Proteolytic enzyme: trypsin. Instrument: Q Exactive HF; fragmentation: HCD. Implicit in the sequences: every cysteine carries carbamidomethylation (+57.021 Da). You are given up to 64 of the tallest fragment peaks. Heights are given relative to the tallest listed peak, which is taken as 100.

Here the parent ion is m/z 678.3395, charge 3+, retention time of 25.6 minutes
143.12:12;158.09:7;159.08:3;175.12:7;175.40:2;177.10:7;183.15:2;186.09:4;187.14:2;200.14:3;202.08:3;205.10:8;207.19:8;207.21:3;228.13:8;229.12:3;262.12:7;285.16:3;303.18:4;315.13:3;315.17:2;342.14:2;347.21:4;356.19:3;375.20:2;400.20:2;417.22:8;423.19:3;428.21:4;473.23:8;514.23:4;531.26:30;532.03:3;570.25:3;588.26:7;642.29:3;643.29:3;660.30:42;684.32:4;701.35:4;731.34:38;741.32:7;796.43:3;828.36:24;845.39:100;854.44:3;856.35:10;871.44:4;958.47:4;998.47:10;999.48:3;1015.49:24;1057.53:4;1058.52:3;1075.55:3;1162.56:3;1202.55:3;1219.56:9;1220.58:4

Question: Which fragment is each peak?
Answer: 158.09 -> y1-NH3, 159.08 -> b2, 175.12 -> y1, 177.10 -> GF-CO internal, 186.09 -> NA internal, 200.14 -> NL-CO internal, 202.08 -> SN internal, 205.10 -> GF internal, 228.13 -> NL internal, 229.12 -> LD internal, 262.12 -> GFG internal, 285.16 -> GIN internal, 303.18 -> y2, 315.13 -> NAE internal, 315.17 -> SNL internal, 342.14 -> b4-H2O, 356.19 -> GINA internal, 375.20 -> LGFG internal, 400.20 -> y3-NH3, 417.22 -> y3, 423.19 -> y7^2, 428.21 -> INAE internal, 473.23 -> b5, 514.23 -> y4-NH3, 531.26 -> y4, 570.25 -> b6-H2O, 588.26 -> b6, 642.29 -> y5-H2O, 643.29 -> y5-NH3, 660.30 -> y5, 684.32 -> b7-NH3, 701.35 -> b7, 731.34 -> y6, 796.43 -> b8-H2O, 828.36 -> y7-NH3, 845.39 -> y7, 871.44 -> b9, 958.47 -> y8, 998.47 -> y9-NH3, 1015.49 -> y9, 1057.53 -> b11-H2O, 1058.52 -> b11-NH3, 1075.55 -> b11, 1162.56 -> y10, 1202.55 -> y11-NH3, 1219.56 -> y11

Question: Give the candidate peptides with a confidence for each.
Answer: ASSNLDLLGFGINAENNQR
P(correct): 99%
Alternative assignments: nothing close

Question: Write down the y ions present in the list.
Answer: y1, y2, y3, y4, y5, y6, y7, y8, y9, y10 and y11.

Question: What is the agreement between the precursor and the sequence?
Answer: The expected m/z is 678.3397, making the error -0.3 ppm.

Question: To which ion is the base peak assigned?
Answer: Ion y7 is the peak at m/z 845.39: the last 7 residues (NAENNQR), charge 1+.

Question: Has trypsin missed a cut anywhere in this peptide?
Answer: No, none.